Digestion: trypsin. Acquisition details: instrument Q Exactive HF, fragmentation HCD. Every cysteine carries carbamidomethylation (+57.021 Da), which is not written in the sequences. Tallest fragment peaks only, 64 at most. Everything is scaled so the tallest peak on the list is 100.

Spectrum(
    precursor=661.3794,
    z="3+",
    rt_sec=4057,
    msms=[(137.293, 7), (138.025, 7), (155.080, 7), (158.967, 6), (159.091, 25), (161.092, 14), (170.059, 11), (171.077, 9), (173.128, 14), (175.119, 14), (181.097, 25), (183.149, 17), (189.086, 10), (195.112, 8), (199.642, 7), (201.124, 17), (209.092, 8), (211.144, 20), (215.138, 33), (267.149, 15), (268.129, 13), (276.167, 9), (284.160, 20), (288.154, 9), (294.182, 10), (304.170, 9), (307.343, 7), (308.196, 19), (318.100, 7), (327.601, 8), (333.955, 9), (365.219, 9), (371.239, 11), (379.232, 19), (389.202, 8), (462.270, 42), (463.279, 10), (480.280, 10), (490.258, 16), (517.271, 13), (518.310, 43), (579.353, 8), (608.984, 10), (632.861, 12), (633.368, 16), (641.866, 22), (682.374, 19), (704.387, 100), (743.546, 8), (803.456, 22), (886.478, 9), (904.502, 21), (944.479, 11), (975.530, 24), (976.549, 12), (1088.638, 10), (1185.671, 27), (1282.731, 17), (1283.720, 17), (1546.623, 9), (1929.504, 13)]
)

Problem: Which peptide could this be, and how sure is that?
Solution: TSISPTLPPLATVWFRPV
Confidence: 99%

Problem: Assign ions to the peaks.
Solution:
215.138 y2 +PV
371.239 y3 +R
518.310 y4 +F
704.387 y5 +W
803.456 y6 +V
904.502 y7 +T
975.530 y8 +A
1185.671 y10 +PL
1282.731 y11 +P
641.866 y11(2+)
189.086 b2 +TS
389.202 b4 +IS
632.861 y11-H2O(2+)
171.077 b2-H2O
284.160 b3-H2O
682.374 b7-H2O
161.092 a2
173.128 internal SI-CO
183.149 internal LP-CO
195.112 internal PP
201.124 internal SI
211.144 internal LP
288.154 internal SIS
308.196 internal LPP
379.232 internal PPLA
480.280 internal PPLAT
490.258 internal WFR
579.353 internal PPLATV
159.091 imm. W
633.368 y11-H2O(2+)+i